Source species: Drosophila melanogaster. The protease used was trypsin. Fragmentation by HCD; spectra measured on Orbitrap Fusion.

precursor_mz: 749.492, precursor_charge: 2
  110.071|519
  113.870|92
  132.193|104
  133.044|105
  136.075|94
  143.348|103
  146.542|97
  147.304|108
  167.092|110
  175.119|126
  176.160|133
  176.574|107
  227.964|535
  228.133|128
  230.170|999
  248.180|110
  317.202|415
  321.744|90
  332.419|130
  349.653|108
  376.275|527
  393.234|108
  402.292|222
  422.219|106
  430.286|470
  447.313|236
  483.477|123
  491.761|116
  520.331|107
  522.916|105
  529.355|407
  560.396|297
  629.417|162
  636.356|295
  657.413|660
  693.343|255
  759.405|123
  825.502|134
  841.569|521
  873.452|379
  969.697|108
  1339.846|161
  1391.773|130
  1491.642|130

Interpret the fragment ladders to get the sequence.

For precursor m/z 749.492 and charge 2+: neutral mass 1496.969 Da.

y ladder, starting at 19.018 for water plus a proton, read from the C-terminus:
y1 376.275: +357.257 = K(+229.16)
y2 447.313: +71.038 = A
y3 560.396: +113.083 = L/I
y(n) 841.569: +281.173 = an unresolved gap
From the last y ion up to MH+: 656.41 = an unresolved gap

b-ion series, N-terminus onward, starting at 1.007 (a proton):
b1 317.202: +316.195 = S with the terminal +229.16
b2 430.286: +113.084 = L/I
b3 529.355: +99.069 = V
b4 657.413: +128.058 = Q
b6 825.502: +168.089 = a gap, perhaps A + P

Across the two ladders, b 825.502 to the complement of y 560.396: 113.09 = L/I

Putting the steps together: (+229.16)-SLVQ[168.089]LLAK(+229.16). This is not a full sequence. Any L could be I.

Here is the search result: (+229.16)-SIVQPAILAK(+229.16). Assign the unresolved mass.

The gap of 168.089 is PA, calculated 168.090.
The peptide's calculated mass is 1496.970 Da.

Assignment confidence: 99%
Fragment annotation:
- 376.275: y1
- 447.313: y2
- 560.396: y3
- 841.569: y6
- 317.202: b1
- 430.286: b2
- 529.355: b3
- 657.413: b4
- 825.502: b6
- 402.292: a2
- 629.417: a4
- 230.170: intact tag